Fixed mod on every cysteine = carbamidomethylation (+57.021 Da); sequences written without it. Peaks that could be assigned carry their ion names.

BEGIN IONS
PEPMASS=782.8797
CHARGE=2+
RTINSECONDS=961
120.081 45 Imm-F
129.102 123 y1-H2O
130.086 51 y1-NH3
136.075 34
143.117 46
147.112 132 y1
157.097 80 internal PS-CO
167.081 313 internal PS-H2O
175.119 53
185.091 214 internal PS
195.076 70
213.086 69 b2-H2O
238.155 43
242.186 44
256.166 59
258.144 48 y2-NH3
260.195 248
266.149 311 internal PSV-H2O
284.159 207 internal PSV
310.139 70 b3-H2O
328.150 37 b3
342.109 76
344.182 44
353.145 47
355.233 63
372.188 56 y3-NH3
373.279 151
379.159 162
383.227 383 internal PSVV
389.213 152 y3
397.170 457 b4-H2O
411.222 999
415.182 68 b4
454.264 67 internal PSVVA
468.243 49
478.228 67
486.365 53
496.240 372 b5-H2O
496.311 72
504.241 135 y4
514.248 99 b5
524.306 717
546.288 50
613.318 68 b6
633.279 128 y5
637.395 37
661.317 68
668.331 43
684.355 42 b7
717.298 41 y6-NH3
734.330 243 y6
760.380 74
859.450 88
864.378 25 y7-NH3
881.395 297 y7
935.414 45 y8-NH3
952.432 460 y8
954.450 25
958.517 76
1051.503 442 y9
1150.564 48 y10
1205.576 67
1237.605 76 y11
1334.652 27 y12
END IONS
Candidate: [Formyl]-TTPSVVAFTEDNQK
Chance of being right: 0.85
Other candidates: none
Mods: formylation on the N-terminus
Molecular formula: C67H105N17O26
Calculated mass: 1563.7417 Da
Mass error: +2.0 ppm
Matched intensity: 60%
Backbone bonds with an ion: 11 of 13
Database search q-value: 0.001
Protein match: Heat shock 70 kDa protein, mitochondrial (mhsp70, Q8I0H7)
Position in protein: 63-76
Taxon: Dictyostelium discoideum
Neutral mass: 1563.745 Da
Residues whose order the peaks leave open: T1-T2, N12-Q13

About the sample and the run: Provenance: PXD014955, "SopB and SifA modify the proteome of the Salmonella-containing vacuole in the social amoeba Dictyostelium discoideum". The study covers Dictyostelium discoideum and Salmonella enterica subsp. enterica serovar Typhimurium str. 14028S. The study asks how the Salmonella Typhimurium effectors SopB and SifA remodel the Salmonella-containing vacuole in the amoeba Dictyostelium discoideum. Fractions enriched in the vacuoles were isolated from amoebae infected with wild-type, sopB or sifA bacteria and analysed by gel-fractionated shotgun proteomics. Cleavage enzyme: trypsin. Precursors were fragmented using HCD; instrument: Q Exactive.